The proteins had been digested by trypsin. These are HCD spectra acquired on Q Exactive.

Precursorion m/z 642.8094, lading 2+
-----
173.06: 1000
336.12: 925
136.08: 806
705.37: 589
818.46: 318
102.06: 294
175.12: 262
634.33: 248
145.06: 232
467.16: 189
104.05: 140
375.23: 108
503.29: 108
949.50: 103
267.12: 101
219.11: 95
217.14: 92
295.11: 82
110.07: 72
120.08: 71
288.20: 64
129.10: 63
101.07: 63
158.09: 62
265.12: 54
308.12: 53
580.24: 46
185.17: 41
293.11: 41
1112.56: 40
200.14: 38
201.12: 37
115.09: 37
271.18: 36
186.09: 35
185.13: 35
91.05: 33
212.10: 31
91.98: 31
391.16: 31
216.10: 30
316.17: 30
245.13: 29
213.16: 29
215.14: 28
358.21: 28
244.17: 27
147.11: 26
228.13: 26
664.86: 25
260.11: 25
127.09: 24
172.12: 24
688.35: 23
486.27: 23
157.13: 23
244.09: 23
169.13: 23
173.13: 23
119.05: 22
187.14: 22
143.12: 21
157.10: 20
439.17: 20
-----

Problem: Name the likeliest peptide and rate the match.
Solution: [Carbamyl]-EYMIAMQSLR
Match confidence: fairly high, 90%
Runners-up: none in contention

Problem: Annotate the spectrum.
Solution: 175.12 y1 | 288.20 y2 | 375.23 y3 | 503.29 y4 | 634.33 y5 | 705.37 y6 | 818.46 y7 | 949.50 y8 | 1112.56 y9 | 173.06 b1 | 336.12 b2 | 467.16 b3 | 580.24 b4 | 158.09 y1-NH3 | 271.18 y2-NH3 | 358.21 y3-NH3 | 486.27 y4-NH3 | 688.35 y6-NH3 | 145.06 a1 | 308.12 a2 | 439.17 a3 | 157.13 internal IA-CO | 173.13 internal SL-CO | 185.13 internal IA | 201.12 internal SL | 216.10 internal QS | 217.14 internal MI-CO | 245.13 internal MI | 260.11 internal MQ | 267.12 internal YM-CO | 295.11 internal YM | 316.17 internal MIA | 101.07 imm(Q) | 102.06 imm(E) | 104.05 imm(M) | 136.08 imm(Y)

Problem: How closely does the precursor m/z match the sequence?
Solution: By calculation the m/z is 642.8074, which means an error of +3.1 ppm.